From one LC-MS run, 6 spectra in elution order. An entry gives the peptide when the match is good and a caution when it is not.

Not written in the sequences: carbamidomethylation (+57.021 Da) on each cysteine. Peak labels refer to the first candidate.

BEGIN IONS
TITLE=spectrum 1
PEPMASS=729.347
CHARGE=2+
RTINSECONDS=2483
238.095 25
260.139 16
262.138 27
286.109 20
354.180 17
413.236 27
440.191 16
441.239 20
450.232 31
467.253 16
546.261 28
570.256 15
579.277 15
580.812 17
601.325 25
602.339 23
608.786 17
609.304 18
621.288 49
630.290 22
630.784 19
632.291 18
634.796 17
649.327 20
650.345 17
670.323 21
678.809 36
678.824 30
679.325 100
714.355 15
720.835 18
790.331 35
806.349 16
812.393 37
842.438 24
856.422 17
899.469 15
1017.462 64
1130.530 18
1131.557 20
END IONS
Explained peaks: 262.138 (y2+), 546.261 (y4+), 790.331 (y6+), 1017.462 (y8+), 1130.530 (y9+), 630.290 (y10++), 678.824 (y11++), 441.239 (b4+), 621.288 (y10-H2O++), 670.323 (y11-NH3++), 650.345 (b6-H2O+), 413.236 (a4+), 720.835 (precursor-NH3++)
Peptide candidates:
* TPELNLDQ[Deamidated]FHDK (0.95)
Mods: deamidation on Q8; Monoisotopic mass: 1456.6834 Da; Bonds covered: 7 of 11; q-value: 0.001; Protein match: Calnexin (CANX, P27824); Location: 171-182; Observed mass: 1456.679 Da

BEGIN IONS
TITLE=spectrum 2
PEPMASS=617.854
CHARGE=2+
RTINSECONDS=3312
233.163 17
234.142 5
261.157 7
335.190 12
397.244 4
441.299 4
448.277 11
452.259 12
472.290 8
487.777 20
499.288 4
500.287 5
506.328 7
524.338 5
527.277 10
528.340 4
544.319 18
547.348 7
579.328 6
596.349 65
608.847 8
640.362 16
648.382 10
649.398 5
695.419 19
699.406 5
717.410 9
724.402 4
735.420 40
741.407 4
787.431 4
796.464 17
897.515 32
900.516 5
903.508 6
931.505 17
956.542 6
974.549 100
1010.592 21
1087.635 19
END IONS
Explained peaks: 234.142 (y2+), 335.190 (y3+), 448.277 (y4+), 547.348 (y5+), 648.382 (y6+), 735.420 (y7+), 903.508 (y9+), 452.259 (y9++), 974.549 (y10+), 487.777 (y10++), 1087.635 (y11+), 544.319 (y11++), 261.157 (b2+), 500.287 (b5+), 787.431 (b8+), 900.516 (b9+), 717.410 (y7-H2O+), 956.542 (y10-H2O+), 233.163 (a2+), 472.290 (a5+), 608.847 (precursor-H2O++)
Peptide candidates:
* FLAS[Dehydrated]VSTVLTSK (0.85)
Mods: dehydration on S4; Monoisotopic mass: 1233.6969 Da; Bonds covered: 9 of 11; Protein match: Hemoglobin subunit alpha (HBA1, P69905); Location: 129-140; Observed mass: 1233.693 Da

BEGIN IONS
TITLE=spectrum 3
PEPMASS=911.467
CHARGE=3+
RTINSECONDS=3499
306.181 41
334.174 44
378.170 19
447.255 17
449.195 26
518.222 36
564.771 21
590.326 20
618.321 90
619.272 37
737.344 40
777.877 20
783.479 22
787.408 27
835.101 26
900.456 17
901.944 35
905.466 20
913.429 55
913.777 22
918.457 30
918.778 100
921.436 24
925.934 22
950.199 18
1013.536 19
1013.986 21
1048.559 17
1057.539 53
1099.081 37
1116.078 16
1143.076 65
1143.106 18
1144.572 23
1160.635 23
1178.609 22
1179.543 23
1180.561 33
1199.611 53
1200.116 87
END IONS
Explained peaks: 783.479 (y7+), 1160.635 (y10+), 1048.559 (y19++), 1099.081 (y20++), 378.170 (b3+), 449.195 (b4+), 737.344 (b14++), 925.934 (b17++), 518.222 (b5-H2O+), 619.272 (b6-H2O+), 777.877 (b15-H2O++), 905.466 (precursor-H2O+++)
Peptide candidates:
* ETFASTASQLHSNVVN[Deamidated]YVQQIVAPK (0.80)
Observed mass: 2731.379 Da

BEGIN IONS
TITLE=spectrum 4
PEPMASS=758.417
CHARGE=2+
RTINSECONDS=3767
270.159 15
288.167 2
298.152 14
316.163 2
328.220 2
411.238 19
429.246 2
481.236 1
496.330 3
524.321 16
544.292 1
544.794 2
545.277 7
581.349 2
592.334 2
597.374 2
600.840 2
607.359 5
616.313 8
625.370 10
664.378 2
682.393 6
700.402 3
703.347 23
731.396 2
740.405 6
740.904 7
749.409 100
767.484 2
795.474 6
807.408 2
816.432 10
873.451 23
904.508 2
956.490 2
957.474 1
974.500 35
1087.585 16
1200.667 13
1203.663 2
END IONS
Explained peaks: 545.277 (y4+), 616.313 (y5+), 703.347 (y6+), 816.432 (y7+), 873.451 (y8+), 974.500 (y9+), 1087.585 (y10+), 544.292 (y10++), 1200.667 (y11+), 600.840 (y11++), 316.163 (b2+), 429.246 (b3+), 700.402 (b6+), 956.490 (y9-H2O+), 957.474 (y9-NH3+), 298.152 (b2-H2O+), 411.238 (b3-H2O+), 524.321 (b4-H2O+), 625.370 (b5-H2O+), 682.393 (b6-H2O+), 795.474 (b7-H2O+), 288.167 (a2+), 749.409 (precursor-H2O++), 328.220 (LLT internal)
Peptide candidates:
* W[Oxidation]LLLTGISAQQNR (0.75)
Observed mass: 1514.819 Da

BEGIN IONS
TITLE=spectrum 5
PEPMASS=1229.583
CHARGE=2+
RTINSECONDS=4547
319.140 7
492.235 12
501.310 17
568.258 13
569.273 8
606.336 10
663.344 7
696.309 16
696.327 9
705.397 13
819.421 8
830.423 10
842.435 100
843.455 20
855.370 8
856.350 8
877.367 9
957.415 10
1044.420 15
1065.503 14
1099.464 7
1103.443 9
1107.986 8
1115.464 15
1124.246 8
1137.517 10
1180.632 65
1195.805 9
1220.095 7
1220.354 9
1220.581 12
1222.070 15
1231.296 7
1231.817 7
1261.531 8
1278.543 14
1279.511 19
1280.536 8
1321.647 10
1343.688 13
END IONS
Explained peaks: 501.310 (y4+), 842.435 (y7+), 1180.632 (y10+), 1343.688 (y11+), 568.258 (b4+), 696.309 (b5+), 856.350 (b6+), 1044.420 (b8+), 1115.464 (b9+), 1278.543 (b10+), 663.344 (y11-H2O++), 1220.581 (precursor-H2O++)
Peptide candidates:
* FCFLQCTSAYPLQPEDVNLR (0.90)
Mods: only the fixed ones; Monoisotopic mass: 2457.1457 Da; Bonds covered: 8 of 19; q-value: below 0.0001; Protein match: N-acetylneuraminate-9-phosphate synthase (NANS, Q9NR45); Location: 179-198; Observed mass: 2457.151 Da; Termini: one end was not made by the enzyme

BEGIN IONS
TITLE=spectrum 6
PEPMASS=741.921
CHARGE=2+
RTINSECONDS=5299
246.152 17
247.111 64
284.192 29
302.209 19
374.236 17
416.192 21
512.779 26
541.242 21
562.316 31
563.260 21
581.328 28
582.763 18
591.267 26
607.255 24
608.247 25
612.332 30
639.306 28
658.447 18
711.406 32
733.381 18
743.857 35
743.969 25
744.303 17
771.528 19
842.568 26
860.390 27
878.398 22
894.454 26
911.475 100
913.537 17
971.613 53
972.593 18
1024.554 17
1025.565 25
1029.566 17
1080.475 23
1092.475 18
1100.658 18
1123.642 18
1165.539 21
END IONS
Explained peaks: 247.111 (y2+), 612.332 (b5+), 711.406 (b6+), 911.475 (b8+), 1024.554 (b9+), 1123.642 (b10+), 894.454 (b8-NH3+)
Peptide candidates:
* QIQELVEAIVLPM (0.99)
Mods: none; Monoisotopic mass: 1481.8164 Da; Bonds covered: 6 of 12; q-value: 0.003; Protein match: 26S proteasome regulatory subunit 6A (PSMC3, P17980); Location: 194-206; Observed mass: 1481.827 Da; Termini: one end was not made by the enzyme

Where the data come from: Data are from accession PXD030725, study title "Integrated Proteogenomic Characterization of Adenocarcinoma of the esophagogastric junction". Derived from Homo sapiens. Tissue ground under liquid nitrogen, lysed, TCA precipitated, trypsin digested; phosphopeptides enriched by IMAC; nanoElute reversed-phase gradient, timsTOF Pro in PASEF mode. Sample conditions: material: esophagogastric junction tissue. Cleaved with trypsin.